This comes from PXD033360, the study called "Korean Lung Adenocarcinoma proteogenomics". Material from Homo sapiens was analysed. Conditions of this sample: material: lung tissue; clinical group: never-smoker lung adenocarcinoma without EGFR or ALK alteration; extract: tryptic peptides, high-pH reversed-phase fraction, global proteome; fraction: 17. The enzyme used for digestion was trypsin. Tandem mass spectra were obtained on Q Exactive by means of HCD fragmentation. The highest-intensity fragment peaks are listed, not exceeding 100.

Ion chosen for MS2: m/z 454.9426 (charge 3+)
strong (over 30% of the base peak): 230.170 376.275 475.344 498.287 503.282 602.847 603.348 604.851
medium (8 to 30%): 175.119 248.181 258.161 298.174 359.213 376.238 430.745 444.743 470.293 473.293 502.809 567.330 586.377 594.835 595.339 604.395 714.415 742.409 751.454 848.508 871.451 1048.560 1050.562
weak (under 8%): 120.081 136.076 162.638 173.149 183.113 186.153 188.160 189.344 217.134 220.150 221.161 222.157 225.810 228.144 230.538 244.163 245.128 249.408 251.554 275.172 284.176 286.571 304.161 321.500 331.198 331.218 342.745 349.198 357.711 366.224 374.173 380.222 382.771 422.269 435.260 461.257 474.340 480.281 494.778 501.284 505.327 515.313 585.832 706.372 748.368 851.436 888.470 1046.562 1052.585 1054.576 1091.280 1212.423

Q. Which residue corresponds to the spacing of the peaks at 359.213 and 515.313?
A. Measured gap 156.100 versus residue mass 156.101: a match to arginine (R).

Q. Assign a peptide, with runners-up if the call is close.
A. [+229.1629]-ERPFEVK[+229.1629]
Confidence in the match: 99%

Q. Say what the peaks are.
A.
120.08,immonium F
217.13,internal PF-CO
230.17,cleaved tag
245.13,internal PF
258.16,b(2)++
298.17,b(3)-NH3++
331.22,a(1)
359.21,b(1)
374.17,internal PFE
376.28,y(1)
380.22,b(4)++
444.74,b(5)++
475.34,y(2)
498.29,b(2)-NH3
502.81,y(6)++
515.31,b(2)
586.38,y(3)-H2O
595.34,b(3)-NH3
742.41,b(4)-NH3
751.45,y(4)
848.51,y(5)
871.45,b(5)-NH3
888.47,b(5)

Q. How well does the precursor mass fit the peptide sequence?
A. Theory gives m/z 454.9430; the error is then -1.0 ppm.